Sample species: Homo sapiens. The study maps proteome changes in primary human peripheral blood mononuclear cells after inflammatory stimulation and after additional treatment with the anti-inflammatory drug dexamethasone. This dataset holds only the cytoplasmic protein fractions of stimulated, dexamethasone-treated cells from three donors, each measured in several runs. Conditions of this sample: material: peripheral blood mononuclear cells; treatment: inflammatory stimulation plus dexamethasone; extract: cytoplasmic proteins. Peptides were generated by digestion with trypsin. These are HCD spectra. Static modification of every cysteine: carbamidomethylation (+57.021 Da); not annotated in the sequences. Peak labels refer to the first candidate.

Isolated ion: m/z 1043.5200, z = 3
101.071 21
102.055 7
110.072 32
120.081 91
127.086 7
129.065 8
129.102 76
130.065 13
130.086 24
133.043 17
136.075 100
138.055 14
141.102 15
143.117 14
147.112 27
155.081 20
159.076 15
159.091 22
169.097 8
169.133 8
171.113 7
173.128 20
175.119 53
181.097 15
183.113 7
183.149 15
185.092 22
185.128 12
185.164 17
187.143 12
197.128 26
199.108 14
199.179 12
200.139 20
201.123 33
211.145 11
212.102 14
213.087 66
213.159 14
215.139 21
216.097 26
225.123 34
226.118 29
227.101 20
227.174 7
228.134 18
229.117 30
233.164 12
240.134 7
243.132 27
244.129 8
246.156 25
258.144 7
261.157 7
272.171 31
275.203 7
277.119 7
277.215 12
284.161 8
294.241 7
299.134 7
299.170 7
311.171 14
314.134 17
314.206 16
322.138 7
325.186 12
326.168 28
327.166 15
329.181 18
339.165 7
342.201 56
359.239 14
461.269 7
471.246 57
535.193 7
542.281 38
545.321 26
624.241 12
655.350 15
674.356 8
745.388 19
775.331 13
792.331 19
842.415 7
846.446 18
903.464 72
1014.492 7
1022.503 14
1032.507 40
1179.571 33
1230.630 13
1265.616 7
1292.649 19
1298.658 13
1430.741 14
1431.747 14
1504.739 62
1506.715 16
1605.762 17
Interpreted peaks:
y1 +R: 175.119
y2 +A: 246.156
y3 +I: 359.239
y4 +W: 545.321
y5 +E: 674.356
y6 +A: 745.388
y7 +T: 846.446
y8 +G: 903.464
y9 +E: 1032.507
y10 +F: 1179.571
y11 +L: 1292.649
y13 +PD: 1504.739
b2 +SA: 159.076
b3 +Y: 322.138
b6 +CAA: 624.241
y9-18: 1014.492
b5-18: 535.193
b8-18: 792.331
int ASV-18: 240.134
int ASV: 258.144
int LTN-18: 311.171
int TPD: 314.134
int PDL: 326.168
int LTN: 329.181
immonium E: 102.055
immonium F: 120.081
immonium C(cam): 133.043
immonium Y: 136.075
immonium W: 159.091
ID: SAYCAASVASLTNIITPDLFEGTAEWIAR isolated at M+1 (90%)
Formula: C139H215N35O45S | Monoisotopic mass: 3126.5332 Da | Cleavages seen: 15 of 28 | Protein: Protein farnesyltransferase subunit beta (FNTB, P49356) | Protein positions: 203-231 | Protein's organism: Homo sapiens | Observed mass: 3127.538 Da (M+1 peak) | Order not fixed by the main ion series: S1-A2, C4-A6, S7-T16, P17-D18